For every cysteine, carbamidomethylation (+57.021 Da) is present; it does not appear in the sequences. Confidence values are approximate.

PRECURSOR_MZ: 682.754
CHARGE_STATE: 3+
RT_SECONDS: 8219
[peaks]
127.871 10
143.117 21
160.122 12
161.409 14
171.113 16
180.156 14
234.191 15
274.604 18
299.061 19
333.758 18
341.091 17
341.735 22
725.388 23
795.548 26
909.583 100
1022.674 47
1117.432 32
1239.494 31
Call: GISLANAVANILNLPVVVIR, probability 90%
Elemental formula: C93H164N26O25; Calculated mass: 2045.2361 Da; Matched intensity: 51%; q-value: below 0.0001; Observed mass: 2045.240 Da; Stretches of unproven order: G1-I2, S3-I11, P15-R20
Matched peaks:
m/z 143.12: a2
m/z 171.11: b2
m/z 341.74: y6++
m/z 795.55: y7
m/z 909.58: y8
m/z 1022.67: y9

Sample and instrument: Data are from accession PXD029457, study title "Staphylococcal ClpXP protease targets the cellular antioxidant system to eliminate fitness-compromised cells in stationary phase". Taxon: Staphylococcus aureus. Digestion of the proteins employed trypsin. MS/MS acquired on Orbitrap Fusion Lumos.